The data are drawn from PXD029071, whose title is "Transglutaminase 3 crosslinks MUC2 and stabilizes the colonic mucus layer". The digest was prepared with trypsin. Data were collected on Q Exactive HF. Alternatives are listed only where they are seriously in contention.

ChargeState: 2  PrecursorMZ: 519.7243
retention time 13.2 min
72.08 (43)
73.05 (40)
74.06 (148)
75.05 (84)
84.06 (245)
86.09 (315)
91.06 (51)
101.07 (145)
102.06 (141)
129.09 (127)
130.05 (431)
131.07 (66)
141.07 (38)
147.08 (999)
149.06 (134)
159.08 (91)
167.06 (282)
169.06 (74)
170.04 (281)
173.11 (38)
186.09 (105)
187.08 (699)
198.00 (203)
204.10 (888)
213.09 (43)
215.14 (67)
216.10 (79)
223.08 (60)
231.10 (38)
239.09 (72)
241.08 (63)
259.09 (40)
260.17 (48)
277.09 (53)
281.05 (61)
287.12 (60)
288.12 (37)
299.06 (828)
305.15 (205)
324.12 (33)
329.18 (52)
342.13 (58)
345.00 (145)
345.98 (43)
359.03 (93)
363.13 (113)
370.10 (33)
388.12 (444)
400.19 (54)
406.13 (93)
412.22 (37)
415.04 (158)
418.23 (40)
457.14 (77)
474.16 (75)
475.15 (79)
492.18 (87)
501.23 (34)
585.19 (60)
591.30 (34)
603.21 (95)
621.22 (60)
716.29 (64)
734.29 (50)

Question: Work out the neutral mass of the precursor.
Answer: 1037.434 Da, which is the difference m/z − 1.00728 multiplied by 2.

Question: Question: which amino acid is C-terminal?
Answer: The residue is glutamine (Q).

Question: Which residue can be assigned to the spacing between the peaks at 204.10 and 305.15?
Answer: Spacing 101.05 -> threonine (T), residue mass 101.05.

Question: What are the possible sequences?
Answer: EEM[+15.9949]SQLTGQ
Chance of being right: 99%
Other contenders: none in contention

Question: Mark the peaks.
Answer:
- Imm-T, 74.06
- Imm-L/I, 86.09
- Imm-Q, 101.07
- a1, 102.06
- y1-NH3, 130.05
- int. TG-H2O, 141.07
- y1, 147.08
- int. TG, 159.08
- y2-H2O, 186.09
- y2, 204.10
- int. LT, 215.14
- int. SQ, 216.10
- a2, 231.10
- b2-H2O, 241.08
- b2, 259.09
- int. EM[+15.9949], 277.09
- y3-NH3, 288.12
- y3, 305.15
- int. SQL, 329.18
- b3-CH4SO, 342.13
- int. M[+15.9949]SQ, 363.13
- b3-H2O, 388.12
- b3, 406.13
- y4, 418.23
- b4-H2O, 475.15
- b5-H2O, 603.21
- b5, 621.22
- b6-H2O, 716.29
- b6, 734.29

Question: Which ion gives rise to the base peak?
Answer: m/z 147.08: y1, the last residue (Q), charge 1+.

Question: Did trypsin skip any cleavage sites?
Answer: No missed cleavages.

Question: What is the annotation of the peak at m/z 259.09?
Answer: Peak at m/z 259.09, assigned b2: the first 2 residues (EE), charge 1+.